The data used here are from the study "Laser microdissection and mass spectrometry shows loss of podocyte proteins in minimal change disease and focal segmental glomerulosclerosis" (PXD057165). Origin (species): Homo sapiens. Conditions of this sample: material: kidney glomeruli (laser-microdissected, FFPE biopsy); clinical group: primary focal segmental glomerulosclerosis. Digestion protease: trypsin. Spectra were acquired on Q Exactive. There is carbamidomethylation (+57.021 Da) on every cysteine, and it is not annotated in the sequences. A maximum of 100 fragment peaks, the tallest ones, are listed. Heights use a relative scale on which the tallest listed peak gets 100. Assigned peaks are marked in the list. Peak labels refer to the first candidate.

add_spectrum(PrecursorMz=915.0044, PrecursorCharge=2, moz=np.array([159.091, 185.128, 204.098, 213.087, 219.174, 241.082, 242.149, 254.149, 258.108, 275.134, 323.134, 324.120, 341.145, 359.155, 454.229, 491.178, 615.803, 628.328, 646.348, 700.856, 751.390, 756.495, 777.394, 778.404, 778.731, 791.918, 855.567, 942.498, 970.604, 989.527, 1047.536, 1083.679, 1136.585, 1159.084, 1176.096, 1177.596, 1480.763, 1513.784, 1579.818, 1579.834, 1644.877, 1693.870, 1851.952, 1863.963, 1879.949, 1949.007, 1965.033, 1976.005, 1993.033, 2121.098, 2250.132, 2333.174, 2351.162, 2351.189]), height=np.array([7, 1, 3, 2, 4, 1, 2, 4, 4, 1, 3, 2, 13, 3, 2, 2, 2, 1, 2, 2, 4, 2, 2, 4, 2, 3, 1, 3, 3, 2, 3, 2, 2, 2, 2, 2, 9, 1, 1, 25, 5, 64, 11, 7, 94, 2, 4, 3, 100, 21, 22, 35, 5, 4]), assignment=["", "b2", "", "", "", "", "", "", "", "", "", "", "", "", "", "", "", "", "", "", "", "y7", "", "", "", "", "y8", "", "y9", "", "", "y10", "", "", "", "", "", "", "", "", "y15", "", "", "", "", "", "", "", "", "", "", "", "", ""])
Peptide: LAPDYDALDVANK[+28.0313]IGII
Confidence: 0.35
Alternative assignments: anything else - 0.65
Precursor neutral mass: 1827.994 Da